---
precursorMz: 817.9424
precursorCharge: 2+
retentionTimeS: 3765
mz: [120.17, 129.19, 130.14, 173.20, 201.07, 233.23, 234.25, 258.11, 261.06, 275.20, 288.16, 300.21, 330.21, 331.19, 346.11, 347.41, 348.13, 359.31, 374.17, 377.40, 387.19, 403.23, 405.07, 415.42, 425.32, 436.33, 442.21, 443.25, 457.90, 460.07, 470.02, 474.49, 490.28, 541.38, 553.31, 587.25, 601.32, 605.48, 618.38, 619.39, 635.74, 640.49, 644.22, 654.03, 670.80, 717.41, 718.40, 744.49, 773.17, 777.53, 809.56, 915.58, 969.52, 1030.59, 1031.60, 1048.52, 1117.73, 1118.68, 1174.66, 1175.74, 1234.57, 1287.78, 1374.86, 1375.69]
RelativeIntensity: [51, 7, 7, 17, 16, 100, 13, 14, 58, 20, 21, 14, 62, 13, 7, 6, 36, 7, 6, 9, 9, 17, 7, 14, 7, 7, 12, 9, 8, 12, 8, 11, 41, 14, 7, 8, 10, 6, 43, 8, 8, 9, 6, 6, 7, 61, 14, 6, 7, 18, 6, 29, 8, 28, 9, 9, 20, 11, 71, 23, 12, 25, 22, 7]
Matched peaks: 233.23 is a2, 1174.66 is y13, 330.21 is b3-H2O, 717.41 is y8, 261.06 is b2, 618.38 is y7, 490.28 is y6, 348.13 is b3, 915.58 is y10, 1030.59 is y11, 1287.78 is y14, 1175.74 is y13 isotope, 1374.86 is y15, 275.20 is y3, 1117.73 is y12, 403.23 is y5, 201.07 is y2-NH3, 258.11 is y3-NH3, 718.40 is y8 isotope, 1118.68 is y12 isotope, 601.32 is y7-NH3, 1031.60 is y11 isotope, 587.25 is b6-H2O, 619.39 is y7 isotope, 346.11 is y4, 1375.69 is y15 isotope, 129.19 is y1-H2O, 359.31 is y8++, 744.49 is y16++, 605.48 is b6
Match: FISLGSDVVVQSGAGAK, probability 99%
PTMs: none | Molecular formula: C72H119N19O24 | Intensity explained: 68% | Bonds covered: 13 of 16 | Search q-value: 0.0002 | Neutral mass: 1633.870 Da | Order not fixed by the main ion series: G15-K17

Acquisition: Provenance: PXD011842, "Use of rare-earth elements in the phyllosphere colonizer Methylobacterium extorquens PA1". The sample derives from Methylorubrum extorquens PA1. The sample: strain: PA1; material: bacterial cells. Digestion enzyme: trypsin. Fragmentation by HCD; spectra measured on Orbitrap Fusion. Fragment m/z values are accurate only to about 0.5.